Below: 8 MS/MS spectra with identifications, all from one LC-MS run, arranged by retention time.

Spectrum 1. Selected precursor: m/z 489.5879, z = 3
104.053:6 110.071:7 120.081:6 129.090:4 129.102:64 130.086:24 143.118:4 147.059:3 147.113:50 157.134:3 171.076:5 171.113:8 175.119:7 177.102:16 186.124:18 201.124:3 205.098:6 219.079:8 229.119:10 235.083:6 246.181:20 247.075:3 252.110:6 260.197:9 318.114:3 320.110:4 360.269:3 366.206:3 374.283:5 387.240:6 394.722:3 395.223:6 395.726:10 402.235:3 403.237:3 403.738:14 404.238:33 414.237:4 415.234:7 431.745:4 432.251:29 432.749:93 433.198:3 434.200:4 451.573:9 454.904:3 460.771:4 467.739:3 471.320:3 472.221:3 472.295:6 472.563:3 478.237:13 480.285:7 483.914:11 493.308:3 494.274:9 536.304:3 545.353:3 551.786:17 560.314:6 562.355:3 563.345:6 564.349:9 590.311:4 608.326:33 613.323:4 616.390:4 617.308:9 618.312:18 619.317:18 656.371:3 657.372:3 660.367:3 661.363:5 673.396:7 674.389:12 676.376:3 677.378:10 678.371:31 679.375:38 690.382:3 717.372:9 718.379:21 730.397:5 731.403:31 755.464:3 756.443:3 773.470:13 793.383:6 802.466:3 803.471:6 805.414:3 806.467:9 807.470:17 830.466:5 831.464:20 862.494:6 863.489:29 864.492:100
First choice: NHLDQAREQLSR, probability 0.90
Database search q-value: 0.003
Source protein: Thymidylate synthase (thyA, B2UP71)
Position in protein: 218-229
Order not fixed by the main ion series: Q5-A6, R7-S11
Assignments: {"175.119": "y1", "394.722": "y6++", "494.274": "y8++", "551.786": "y9++", "608.326": "y10++", "451.573": "y11+++", "252.110": "b2", "235.083": "b2-NH3", "483.914": "precursor-NH3+++", "110.071": "H immonium"}

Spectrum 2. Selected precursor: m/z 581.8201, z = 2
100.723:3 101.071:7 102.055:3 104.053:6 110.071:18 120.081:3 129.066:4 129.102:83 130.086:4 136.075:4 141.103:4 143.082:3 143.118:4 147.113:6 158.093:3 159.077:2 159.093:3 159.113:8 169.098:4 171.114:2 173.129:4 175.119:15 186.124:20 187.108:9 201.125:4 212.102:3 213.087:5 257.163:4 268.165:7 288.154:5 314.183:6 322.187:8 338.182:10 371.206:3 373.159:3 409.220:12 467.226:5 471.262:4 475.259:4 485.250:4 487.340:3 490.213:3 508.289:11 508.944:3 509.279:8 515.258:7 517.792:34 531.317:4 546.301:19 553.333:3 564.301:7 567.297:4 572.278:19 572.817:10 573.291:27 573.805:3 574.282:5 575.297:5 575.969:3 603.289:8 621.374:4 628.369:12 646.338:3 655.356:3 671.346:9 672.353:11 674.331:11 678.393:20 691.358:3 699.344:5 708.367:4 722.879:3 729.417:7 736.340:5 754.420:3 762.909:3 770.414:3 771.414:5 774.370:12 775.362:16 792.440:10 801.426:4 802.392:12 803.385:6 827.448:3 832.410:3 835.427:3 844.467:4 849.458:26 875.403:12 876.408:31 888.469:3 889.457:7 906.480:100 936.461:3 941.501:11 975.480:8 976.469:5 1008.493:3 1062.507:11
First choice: AGKGGNGLVSFR, probability 0.99
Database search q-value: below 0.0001
Source protein: GTPase Obg (obg, B2UQ30)
Position in protein: 12-23
Order not fixed by the main ion series: none
Assignments: {"175.119": "y1", "322.187": "y2", "409.220": "y3", "508.289": "y4", "621.374": "y5", "678.393": "y6", "792.440": "y7", "849.458": "y8", "906.480": "y9", "517.792": "y10++", "546.301": "y11++", "129.066": "b2", "257.163": "b3", "314.183": "b4", "371.206": "b5", "485.250": "b6", "655.356": "b8", "754.420": "b9", "158.093": "y1-NH3", "888.469": "y9-H2O", "889.457": "y9-NH3", "509.279": "y10-NH3++", "101.071": "a2", "572.817": "precursor-H2O++", "120.081": "F immonium"}
Further peaks fit a co-eluting peptide: MRDSIAQPDTPPSSIK [z=3] - y1 147.113, b4 490.213, y5 531.317, b5 603.289, y6 628.369, b6 674.331, y7 729.417, b7 802.392, y9 941.501

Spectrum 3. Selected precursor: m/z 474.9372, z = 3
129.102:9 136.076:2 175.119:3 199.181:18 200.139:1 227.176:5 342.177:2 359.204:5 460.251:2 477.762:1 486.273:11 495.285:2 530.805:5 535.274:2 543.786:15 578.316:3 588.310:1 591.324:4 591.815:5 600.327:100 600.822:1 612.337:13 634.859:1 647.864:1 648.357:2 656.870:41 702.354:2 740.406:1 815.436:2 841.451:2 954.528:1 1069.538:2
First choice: AKYAINGFGRIGR, probability 0.90
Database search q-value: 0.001
Source protein: Glyceraldehyde-3-phosphate dehydrogenase (Amuc_1417, B2UKW7)
Position in protein: 2-14
Order not fixed by the main ion series: A1-K2, I5-G12
Assignments: {"175.119": "y1", "495.285": "y9++", "530.805": "y10++", "612.337": "y11++", "200.139": "b2", "136.076": "Y immonium"}

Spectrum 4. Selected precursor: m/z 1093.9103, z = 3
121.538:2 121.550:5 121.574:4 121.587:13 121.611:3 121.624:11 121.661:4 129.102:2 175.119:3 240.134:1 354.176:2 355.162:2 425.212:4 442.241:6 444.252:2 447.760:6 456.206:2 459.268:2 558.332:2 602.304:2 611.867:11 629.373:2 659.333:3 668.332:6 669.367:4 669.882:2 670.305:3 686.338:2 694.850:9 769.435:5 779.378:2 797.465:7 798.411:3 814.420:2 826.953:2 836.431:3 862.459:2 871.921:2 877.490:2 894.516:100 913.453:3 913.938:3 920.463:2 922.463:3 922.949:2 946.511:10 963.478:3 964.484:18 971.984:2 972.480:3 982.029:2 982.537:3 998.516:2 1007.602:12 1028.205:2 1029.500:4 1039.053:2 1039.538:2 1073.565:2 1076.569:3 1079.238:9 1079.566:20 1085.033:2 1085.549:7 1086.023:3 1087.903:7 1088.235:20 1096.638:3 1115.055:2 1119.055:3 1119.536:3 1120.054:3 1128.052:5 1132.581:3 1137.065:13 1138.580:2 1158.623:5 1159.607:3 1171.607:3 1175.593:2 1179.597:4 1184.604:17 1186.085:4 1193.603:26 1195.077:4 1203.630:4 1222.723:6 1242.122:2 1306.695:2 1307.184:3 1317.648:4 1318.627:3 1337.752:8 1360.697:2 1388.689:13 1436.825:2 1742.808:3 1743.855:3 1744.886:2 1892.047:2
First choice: TPSRPEPAQPAANAPAADTVDKSLPPAAVNGIR, probability 0.99
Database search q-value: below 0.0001
Source protein: Uncharacterized protein (Amuc_0174, B2ULX4)
Position in protein: 40-72
Order not fixed by the main ion series: T1-R4, P5-E6, P7-A8, P10-A11, P15-A16, K22-S23, P26-A27, N30-I32
Assignments: {"175.119": "y1", "459.268": "y4", "558.332": "y5", "629.373": "y6", "797.465": "y8", "894.516": "y9", "447.760": "y9++", "1007.602": "y10", "1222.723": "y12", "611.867": "y12++", "1337.752": "y13", "669.367": "y13++", "1436.825": "y14", "769.435": "y15++", "826.953": "y16++", "862.459": "y17++", "1892.047": "y19", "946.511": "y19++", "982.029": "y20++", "1039.053": "y21++", "1158.623": "y24++", "1306.695": "y27++", "442.241": "b4", "668.332": "b6", "836.431": "b8", "964.484": "b9", "1132.581": "b11", "1203.630": "b12", "602.304": "b12++", "1317.648": "b13", "659.333": "b13++", "1388.689": "b14", "694.850": "b14++", "814.420": "b17++", "871.921": "b18++", "922.463": "b19++", "971.984": "b20++", "1029.500": "b21++", "1137.065": "b23++", "1193.603": "b24++", "1242.122": "b25++", "877.490": "y9-NH3", "425.212": "b4-NH3", "686.338": "b14-NH3++", "913.453": "b19-H2O++", "913.938": "b19-NH3++", "963.478": "b20-NH3++", "1085.033": "b22-NH3++", "1128.052": "b23-H2O++", "1184.604": "b24-H2O++", "1360.697": "a14", "1087.903": "precursor-H2O+++", "1088.235": "precursor-NH3+++", "240.134": "PAA internal", "354.176": "PAAN internal", "355.162": "PAAD internal", "456.206": "PAADT internal", "972.480": "b20++ iso1", "982.537": "y20++ iso1"}

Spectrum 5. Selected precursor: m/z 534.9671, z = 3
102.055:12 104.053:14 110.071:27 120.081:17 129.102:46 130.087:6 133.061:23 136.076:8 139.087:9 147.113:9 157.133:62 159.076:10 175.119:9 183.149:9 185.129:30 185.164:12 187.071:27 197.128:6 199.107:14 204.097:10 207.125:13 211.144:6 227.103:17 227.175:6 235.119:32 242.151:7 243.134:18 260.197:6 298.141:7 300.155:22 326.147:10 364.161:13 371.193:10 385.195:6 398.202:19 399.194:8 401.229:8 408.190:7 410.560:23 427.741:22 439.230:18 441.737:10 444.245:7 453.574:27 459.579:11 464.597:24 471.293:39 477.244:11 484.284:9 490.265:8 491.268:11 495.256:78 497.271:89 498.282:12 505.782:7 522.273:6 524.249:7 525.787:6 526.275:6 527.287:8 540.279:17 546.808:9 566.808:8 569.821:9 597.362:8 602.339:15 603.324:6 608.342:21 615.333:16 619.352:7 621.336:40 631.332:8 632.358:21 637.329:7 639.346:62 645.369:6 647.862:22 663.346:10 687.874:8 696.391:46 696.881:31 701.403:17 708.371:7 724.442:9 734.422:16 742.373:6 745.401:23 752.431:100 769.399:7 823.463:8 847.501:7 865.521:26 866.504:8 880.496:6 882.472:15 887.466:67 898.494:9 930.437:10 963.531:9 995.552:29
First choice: IPEATKGNAIIPHEL, probability 0.99
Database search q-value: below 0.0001
Source protein: 2-alkenal reductase (Amuc_0810, B2UQA8)
Position in protein: 473-487
Order not fixed by the main ion series: A4-K6, G7-A9, H13-L15
Assignments: {"398.202": "y3", "495.256": "y4", "608.342": "y5", "963.531": "y9", "632.358": "y12++", "696.881": "y13++", "745.401": "y14++", "497.271": "y14+++", "211.144": "b2", "882.472": "b9", "441.737": "b9++", "995.552": "b10", "498.282": "b10++", "243.134": "y2-H2O", "477.244": "y4-H2O", "687.874": "y13-H2O++", "183.149": "a2", "102.055": "E immonium", "110.071": "H immonium"}

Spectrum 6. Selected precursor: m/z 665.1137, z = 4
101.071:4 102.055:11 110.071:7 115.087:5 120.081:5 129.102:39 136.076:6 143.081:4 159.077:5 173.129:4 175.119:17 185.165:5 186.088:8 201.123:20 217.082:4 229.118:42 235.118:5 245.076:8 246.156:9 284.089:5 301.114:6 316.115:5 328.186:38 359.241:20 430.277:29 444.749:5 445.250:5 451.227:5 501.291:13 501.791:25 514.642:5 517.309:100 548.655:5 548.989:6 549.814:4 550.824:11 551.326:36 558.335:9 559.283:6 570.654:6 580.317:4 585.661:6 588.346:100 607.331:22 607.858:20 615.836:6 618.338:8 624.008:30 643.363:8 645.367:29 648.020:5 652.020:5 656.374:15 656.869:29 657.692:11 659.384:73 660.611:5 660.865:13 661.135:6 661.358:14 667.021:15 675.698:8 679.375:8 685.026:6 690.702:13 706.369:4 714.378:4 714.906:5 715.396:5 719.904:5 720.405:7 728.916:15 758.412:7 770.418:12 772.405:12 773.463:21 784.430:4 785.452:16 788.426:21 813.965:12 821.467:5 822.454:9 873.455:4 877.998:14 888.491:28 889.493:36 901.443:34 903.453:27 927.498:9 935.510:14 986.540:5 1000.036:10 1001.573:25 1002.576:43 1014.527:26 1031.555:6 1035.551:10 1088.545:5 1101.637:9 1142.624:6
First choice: LLRMEEELKSKVIGQDEAASAIAR, probability 0.99
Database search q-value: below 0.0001
Source protein: ATPase AAA-2 domain protein (Amuc_0059, B2ULB6)
Position in protein: 528-551
Order not fixed by the main ion series: L1-E5, S10-K11
Assignments: {"175.119": "y1", "246.156": "y2", "359.241": "y3", "430.277": "y4", "517.309": "y5", "588.346": "y6", "659.384": "y7", "788.426": "y8", "903.453": "y9", "1088.545": "y11", "758.412": "y15++", "822.454": "y16++", "643.363": "b5", "772.405": "b6", "901.443": "b7", "451.227": "b7++", "1014.527": "b8", "1142.624": "b9", "679.375": "b11++", "728.916": "b12++", "785.452": "b13++", "813.965": "b14++", "877.998": "b15++", "585.661": "b15+++", "935.510": "b16++", "624.008": "b16+++", "1000.036": "b17++", "667.021": "b17+++", "1035.551": "b18++", "690.702": "b18+++", "714.378": "b19+++", "770.418": "y8-H2O", "719.904": "b12-H2O++", "720.405": "b12-NH3++", "873.455": "a7", "986.540": "a8", "660.611": "precursor-H2O++++", "660.865": "precursor-NH3++++", "115.087": "AA-CO internal", "143.081": "AA internal", "159.077": "AS internal", "186.088": "GQ internal", "217.082": "DE-CO internal", "245.076": "DE internal", "301.114": "GQD internal", "316.115": "DEA internal", "101.071": "Q immonium", "102.055": "E immonium"}

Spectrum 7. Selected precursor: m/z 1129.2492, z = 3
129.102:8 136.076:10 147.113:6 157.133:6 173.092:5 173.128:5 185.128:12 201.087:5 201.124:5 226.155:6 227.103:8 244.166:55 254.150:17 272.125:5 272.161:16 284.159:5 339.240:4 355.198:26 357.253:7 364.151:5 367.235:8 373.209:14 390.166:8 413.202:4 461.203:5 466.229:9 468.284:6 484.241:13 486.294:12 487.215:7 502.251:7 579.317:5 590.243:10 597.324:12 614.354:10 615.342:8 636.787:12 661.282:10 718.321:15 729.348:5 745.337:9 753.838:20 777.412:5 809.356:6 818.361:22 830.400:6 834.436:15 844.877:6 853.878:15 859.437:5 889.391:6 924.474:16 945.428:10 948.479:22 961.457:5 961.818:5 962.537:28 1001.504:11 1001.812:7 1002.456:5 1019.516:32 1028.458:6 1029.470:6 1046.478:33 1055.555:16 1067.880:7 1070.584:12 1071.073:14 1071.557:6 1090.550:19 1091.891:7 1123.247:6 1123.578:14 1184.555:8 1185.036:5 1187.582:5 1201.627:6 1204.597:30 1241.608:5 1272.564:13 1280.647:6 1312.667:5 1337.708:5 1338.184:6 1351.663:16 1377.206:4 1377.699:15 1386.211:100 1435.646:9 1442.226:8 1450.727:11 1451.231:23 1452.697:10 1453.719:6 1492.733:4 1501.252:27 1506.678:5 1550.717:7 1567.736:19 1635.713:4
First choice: IASITEPNGTFDTDKRTLLAGEPVTVSFSYR, probability 0.90
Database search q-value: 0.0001
Source protein: Alpha-2-macroglobulin domain protein (Amuc_1565, B2ULJ9)
Position in protein: 432-462
Order not fixed by the main ion series: I1-A2, P7-N8, G9-T10, F11-D12, T13-D14, K15-T17, G21-E22, P23-V24, T25-R31
Assignments: {"859.437": "y7", "1055.555": "y9", "1241.608": "y11", "1312.667": "y12", "962.537": "y17++", "1070.584": "y19++", "1201.627": "y21++", "1280.647": "y23++", "1386.211": "y25++", "1450.727": "y26++", "1501.252": "y27++", "1067.880": "y29+++", "185.128": "b2", "272.161": "b3", "486.294": "b5", "615.342": "b6", "924.474": "b17++", "1377.206": "y25-H2O++", "1377.699": "y25-NH3++", "1442.226": "y26-NH3++", "1492.733": "y27-NH3++", "254.150": "b3-H2O", "367.235": "b4-H2O", "468.284": "b5-H2O", "597.324": "b6-H2O", "157.133": "a2", "244.166": "a3", "1123.247": "precursor-H2O+++", "1123.578": "precursor-NH3+++", "364.151": "TFD internal", "136.076": "Y immonium", "1451.231": "y26++ iso1"}
Further peaks fit a co-eluting peptide: TAENANKTDTPEYAEAIDTFNAANGYQLEPK [z=3] - y1 147.113, b2 173.092, y3 373.209, b5 487.215, y5 614.354, y6 777.412, b8 830.400, y7 834.436, b9 945.428, y8 948.479, y9 1019.516, b10 1046.478, y10 1090.550, y11 1204.597, y12 1351.663, b13 1435.646, b14 1506.678, y14 1567.736, b15 1635.713

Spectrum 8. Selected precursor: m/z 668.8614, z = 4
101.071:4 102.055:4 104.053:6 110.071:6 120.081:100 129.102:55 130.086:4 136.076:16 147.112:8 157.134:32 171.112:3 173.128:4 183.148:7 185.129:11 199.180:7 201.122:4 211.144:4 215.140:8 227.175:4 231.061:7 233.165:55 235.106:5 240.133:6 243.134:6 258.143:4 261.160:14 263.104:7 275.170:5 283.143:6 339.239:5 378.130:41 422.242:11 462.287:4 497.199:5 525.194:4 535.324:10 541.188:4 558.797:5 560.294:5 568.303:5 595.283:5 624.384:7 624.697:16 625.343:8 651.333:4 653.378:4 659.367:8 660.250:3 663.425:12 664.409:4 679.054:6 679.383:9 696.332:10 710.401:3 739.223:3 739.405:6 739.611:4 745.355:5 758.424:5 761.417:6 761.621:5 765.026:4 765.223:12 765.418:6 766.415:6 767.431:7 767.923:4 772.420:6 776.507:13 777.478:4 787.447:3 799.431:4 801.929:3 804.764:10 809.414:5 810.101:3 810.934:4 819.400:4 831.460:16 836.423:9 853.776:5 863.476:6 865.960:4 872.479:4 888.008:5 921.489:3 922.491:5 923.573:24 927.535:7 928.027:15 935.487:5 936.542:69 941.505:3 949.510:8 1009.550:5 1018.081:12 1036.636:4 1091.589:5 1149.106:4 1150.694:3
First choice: LFDDFYPLKDNGPNIFIKIFQK, probability 0.99
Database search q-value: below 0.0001
Source protein: DUF5103 domain-containing protein (Amuc_0083, B2ULD9)
Position in protein: 63-84
Order not fixed by the main ion series: D10-G12
Assignments: {"147.112": "y1", "275.170": "y2", "422.242": "y3", "535.324": "y4", "663.425": "y5", "776.507": "y6", "923.573": "y7", "462.287": "y7++", "1036.636": "y8", "1150.694": "y9", "624.384": "y10++", "767.431": "y13++", "831.460": "y14++", "888.008": "y15++", "936.542": "y16++", "624.697": "y16+++", "1018.081": "y17++", "679.054": "y17+++", "1091.589": "y18++", "1149.106": "y19++", "766.415": "y19+++", "804.764": "y20+++", "853.776": "y21+++", "261.160": "b2", "129.102": "y1-H2O", "130.086": "y1-NH3", "258.143": "y2-NH3", "758.424": "y13-H2O++", "927.535": "y16-H2O++", "928.027": "y16-NH3++", "1009.550": "y17-NH3++", "233.165": "a2", "183.148": "PL-CO internal", "211.144": "PL internal", "231.061": "DD internal", "235.106": "FD-CO internal", "263.104": "FD internal", "339.239": "PLK internal", "378.130": "FDD internal", "525.194": "FDDF internal", "101.071": "Q immonium", "120.081": "F immonium", "136.076": "Y immonium", "679.383": "y17+++ iso1"}

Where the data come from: Sample: Akkermansia muciniphila ATCC BAA-835. Experimental condition: strain: MucT (ATCC BAA-835); material: cells; medium: basal medium; treatment: vehicle control; time: 21 h. Proteins were digested with trypsin. Fragmentation: HCD; instrument: Orbitrap Exploris 480.